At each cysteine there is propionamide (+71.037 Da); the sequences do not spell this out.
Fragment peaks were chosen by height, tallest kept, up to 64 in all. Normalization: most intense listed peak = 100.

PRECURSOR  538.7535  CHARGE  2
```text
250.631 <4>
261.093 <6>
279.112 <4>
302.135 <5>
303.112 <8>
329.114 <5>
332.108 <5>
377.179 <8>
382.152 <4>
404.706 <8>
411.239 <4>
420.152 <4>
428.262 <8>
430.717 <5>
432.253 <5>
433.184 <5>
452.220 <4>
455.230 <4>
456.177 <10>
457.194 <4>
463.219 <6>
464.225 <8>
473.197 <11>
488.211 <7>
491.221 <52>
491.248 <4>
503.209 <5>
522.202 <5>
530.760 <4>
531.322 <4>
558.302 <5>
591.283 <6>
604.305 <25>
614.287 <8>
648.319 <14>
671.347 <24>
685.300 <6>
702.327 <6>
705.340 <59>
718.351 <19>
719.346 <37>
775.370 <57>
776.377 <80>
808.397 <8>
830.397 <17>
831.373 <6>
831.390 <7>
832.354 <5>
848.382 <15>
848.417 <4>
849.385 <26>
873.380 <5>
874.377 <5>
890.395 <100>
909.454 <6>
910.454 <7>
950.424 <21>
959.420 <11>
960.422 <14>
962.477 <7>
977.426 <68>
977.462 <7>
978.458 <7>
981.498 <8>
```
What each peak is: {"377.179": "y3", "491.221": "y4", "604.305": "y5", "718.351": "y6", "775.370": "y7", "890.395": "y8", "977.426": "y9", "302.135": "b3", "473.197": "b5", "873.380": "y8-NH3", "959.420": "y9-H2O", "456.177": "b5-NH3", "874.377": "y8-NH3 13C"}
Top candidate: VSDGNINSDR, high
PTMs: none | Elemental formula: C41H69N15O19 | Calculated mass: 1075.4894 Da | Precursor error: +2.8 ppm | Explained intensity: 41% | Taxon: Homo sapiens | Observed mass: 1075.492 Da | Specificity: one end was not made by the enzyme

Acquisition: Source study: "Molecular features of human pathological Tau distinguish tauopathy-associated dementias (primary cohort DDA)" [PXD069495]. Taxonomy: Homo sapiens. Recorded for this sample: material: cerebral cortex; clinical group: Alzheimer disease; extract: sarkosyl-insoluble fraction. The proteins were cleaved with trypsin. Instrument | timsTOF Pro.